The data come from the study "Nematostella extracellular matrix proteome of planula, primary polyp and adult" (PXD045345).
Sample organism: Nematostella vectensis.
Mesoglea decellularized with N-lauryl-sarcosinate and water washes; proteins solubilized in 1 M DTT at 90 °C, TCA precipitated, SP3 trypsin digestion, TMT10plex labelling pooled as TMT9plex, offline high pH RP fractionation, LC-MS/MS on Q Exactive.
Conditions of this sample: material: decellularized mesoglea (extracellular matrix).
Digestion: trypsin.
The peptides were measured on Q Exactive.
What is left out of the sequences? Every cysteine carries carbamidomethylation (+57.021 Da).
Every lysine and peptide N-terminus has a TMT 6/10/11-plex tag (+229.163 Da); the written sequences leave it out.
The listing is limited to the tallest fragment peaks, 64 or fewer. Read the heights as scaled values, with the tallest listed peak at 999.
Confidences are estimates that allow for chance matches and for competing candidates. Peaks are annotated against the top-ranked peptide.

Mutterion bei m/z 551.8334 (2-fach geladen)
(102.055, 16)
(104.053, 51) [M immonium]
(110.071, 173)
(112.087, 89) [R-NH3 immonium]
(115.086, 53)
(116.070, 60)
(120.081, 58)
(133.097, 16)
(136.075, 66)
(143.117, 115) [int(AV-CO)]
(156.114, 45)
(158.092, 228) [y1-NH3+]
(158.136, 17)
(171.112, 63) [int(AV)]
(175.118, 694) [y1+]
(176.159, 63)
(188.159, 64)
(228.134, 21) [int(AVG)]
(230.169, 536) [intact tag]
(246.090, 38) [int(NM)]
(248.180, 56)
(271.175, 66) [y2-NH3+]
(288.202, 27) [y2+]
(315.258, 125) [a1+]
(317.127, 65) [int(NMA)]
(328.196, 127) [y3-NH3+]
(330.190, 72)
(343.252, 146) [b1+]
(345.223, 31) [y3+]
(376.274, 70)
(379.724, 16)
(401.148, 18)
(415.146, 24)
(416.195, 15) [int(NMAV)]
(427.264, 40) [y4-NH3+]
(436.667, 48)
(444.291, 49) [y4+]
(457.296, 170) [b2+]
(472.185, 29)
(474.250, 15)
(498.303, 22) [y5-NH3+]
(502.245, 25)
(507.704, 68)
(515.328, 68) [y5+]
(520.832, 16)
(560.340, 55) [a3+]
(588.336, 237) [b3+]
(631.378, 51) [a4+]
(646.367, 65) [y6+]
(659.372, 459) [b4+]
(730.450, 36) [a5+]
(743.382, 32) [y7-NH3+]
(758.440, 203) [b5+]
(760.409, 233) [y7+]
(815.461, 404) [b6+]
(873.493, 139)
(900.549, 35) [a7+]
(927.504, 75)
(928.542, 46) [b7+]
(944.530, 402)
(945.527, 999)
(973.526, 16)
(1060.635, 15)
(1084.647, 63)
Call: LNMAVGLR - 0.99
Mods: only the fixed ones
Calculated mass: 1101.6531 Da
Error: -0.8 ppm
Cleavages seen: 7 of 7
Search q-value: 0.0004
From protein: PurE domain-containing protein (NEMVEDRAFT_v1g142804, A7T273)
Location: 404-411
Species: Nematostella vectensis
Measured neutral mass: 1101.652 Da
Stretches of unproven order: none